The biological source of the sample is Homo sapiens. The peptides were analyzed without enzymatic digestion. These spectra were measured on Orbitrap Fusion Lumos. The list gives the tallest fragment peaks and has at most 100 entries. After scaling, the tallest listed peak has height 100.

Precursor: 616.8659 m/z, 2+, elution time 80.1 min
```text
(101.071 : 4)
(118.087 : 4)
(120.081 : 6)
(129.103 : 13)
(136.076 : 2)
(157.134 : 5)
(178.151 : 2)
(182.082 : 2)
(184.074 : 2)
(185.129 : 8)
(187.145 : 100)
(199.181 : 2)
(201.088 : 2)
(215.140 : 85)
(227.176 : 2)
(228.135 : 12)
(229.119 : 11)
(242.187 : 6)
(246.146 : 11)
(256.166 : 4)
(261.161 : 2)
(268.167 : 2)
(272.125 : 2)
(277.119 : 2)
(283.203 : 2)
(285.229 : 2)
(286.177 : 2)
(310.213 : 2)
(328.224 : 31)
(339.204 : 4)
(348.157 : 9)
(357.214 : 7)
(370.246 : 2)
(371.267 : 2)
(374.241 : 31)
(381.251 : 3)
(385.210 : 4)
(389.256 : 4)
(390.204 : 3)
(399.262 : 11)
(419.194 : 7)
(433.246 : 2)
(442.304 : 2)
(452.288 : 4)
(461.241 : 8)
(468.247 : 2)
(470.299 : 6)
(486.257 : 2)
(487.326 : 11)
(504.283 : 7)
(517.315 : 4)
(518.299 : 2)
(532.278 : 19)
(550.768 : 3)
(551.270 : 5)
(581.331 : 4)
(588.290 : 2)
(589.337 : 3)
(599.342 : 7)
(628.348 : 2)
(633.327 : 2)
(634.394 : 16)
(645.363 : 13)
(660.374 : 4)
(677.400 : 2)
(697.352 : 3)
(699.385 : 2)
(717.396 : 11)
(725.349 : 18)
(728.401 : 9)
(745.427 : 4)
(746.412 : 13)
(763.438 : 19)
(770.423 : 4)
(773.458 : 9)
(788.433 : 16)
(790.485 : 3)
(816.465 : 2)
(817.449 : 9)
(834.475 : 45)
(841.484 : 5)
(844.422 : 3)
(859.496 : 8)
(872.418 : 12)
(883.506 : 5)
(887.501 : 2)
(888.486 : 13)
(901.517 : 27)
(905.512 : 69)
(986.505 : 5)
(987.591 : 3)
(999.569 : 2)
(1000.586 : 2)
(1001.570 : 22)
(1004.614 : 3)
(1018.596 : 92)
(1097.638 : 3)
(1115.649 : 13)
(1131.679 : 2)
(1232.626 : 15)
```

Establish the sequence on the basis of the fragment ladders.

For the precursor at m/z 616.8659 in charge state 2+, the neutral mass is 1231.717 Da.

The y ions, taken from the C-terminus, build up from water plus a proton (19.018):
y1 118.087: +99.069 = V
y2 246.146: +128.059 = Q
y3 374.241: +128.095 = K
y4 487.326: +113.085 = L/I
y5 634.394: +147.068 = F
y6 763.438: +129.044 = E
y7 834.475: +71.037 = A
y8 905.512: +71.037 = A
y9 1018.596: +113.084 = L/I
y10 1131.679: +113.083 = L/I
From the last y ion to the intact peptide (MH+): 101.05 = T

b series from the N-terminal end, starting value H+ (1.007):
b2 215.140: +214.133 = a gap, perhaps L/I + T
b3 328.224: +113.084 = L/I
b4 399.262: +71.038 = A
b5 470.299: +71.037 = A
b6 599.342: +129.043 = E
b7 746.412: +147.070 = F
b8 859.496: +113.084 = L/I
b9 987.591: +128.095 = K
b10 1115.649: +128.058 = Q
From: last b ion; to: whole peptide (MH+ - H2O); difference: 99.06 = V

TLLAAEFLKQV is the matched peptide, and its calculated mass is 1231.718 Da. Telling L from I takes more than these masses.

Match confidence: confident, 99%
Explained peaks: y1 = 118.087 | y2 = 246.146 | y3 = 374.241 | y4 = 487.326 | y5 = 634.394 | y6 = 763.438 | y7 = 834.475 | y8 = 905.512 | y9 = 1018.596 | y10 = 1131.679 | b2 = 215.140 | b3 = 328.224 | b4 = 399.262 | b5 = 470.299 | b6 = 599.342 | b7 = 746.412 | b8 = 859.496 | b9 = 987.591 | b10 = 1115.649 | y2-H2O = 228.135 | y2-NH3 = 229.119 | y3-NH3 = 357.214 | y6-H2O = 745.427 | y7-H2O = 816.465 | y7-NH3 = 817.449 | y8-H2O = 887.501 | y8-NH3 = 888.486 | y9-H2O = 1000.586 | y9-NH3 = 1001.570 | b3-H2O = 310.213 | b4-H2O = 381.251 | b5-H2O = 452.288 | b6-H2O = 581.331 | b7-H2O = 728.401 | b8-H2O = 841.484 | b10-H2O = 1097.638 | a2 = 187.145 | a4 = 371.267 | a5 = 442.304 | internal-LA-CO = 157.134 | internal-LA = 185.129 | internal-LL-CO = 199.181 | internal-AE = 201.088 | internal-LL = 227.176 | internal-LK = 242.187 | internal-LAA = 256.166 | internal-FL = 261.161 | internal-AAE = 272.125 | internal-EF = 277.119 | internal-AEF = 348.157 | internal-LKQ = 370.246 | internal-LAAE = 385.210 | internal-FLK = 389.256 | internal-EFL = 390.204 | internal-AAEF = 419.194 | internal-AEFL = 461.241 | internal-FLKQ = 517.315 | internal-EFLK = 518.299 | immonium Q = 101.071 | immonium F = 120.081